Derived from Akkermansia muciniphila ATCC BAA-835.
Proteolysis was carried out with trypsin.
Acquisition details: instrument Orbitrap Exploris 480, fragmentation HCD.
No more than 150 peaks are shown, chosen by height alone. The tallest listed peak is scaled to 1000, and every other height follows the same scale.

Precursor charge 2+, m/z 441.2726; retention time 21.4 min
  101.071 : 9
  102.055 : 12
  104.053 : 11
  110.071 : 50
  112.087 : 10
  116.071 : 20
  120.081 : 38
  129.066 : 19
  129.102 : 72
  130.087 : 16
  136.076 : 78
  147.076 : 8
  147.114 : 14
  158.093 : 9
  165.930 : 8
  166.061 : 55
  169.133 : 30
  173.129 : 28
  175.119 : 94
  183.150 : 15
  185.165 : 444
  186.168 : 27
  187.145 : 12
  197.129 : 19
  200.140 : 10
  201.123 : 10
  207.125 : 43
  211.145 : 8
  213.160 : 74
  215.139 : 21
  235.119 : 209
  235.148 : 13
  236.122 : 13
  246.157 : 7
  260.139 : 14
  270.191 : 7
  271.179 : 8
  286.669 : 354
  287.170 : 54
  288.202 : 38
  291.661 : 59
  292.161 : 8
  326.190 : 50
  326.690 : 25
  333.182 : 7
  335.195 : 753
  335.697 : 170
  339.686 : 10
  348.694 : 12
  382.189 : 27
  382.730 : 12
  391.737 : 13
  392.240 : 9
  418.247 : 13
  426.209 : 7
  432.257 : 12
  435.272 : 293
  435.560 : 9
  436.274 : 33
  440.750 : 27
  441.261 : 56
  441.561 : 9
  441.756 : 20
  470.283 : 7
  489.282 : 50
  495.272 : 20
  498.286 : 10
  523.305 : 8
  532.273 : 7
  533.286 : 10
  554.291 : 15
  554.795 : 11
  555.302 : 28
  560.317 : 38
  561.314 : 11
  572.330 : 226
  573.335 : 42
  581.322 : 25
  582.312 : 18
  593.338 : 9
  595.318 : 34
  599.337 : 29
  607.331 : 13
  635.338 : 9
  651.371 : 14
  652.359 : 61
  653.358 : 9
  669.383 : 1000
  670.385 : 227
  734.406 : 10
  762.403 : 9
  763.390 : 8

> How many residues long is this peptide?
A total of 7 residues.

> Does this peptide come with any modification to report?
No.

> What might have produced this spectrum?
VIPHFIR
Estimated confidence: confident, 99%

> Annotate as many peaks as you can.
110.071 imm H; 112.087 imm R-17; 120.081 imm F; 158.093 y1-17; 175.119 y1; 183.150 int(IP-28); 185.165 a2; 186.168 a2 M+1; 207.125 int(PH-28); 211.145 int(IP); 213.160 b2; 235.119 int(PH); 236.122 int(PH) M+1; 270.191 y2-18; 271.179 y2-17; 286.669 y4^2; 287.170 y4^2 M+1; 288.202 y2; 335.195 y5^2; 335.697 y5^2 M+1; 382.189 int(PHF); 391.737 y6^2; 392.240 y6^2 M+1; 418.247 y3-17; 435.272 y3; 436.274 y3 M+1; 495.272 int(IPHF); 555.302 y4-17; 572.330 y4; 573.335 y4 M+1; 652.359 y5-17; 653.358 y5-17 M+1; 669.383 y5; 670.385 y5 M+1

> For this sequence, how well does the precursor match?
Against the calculated m/z of 441.2714, the error is +2.7 ppm.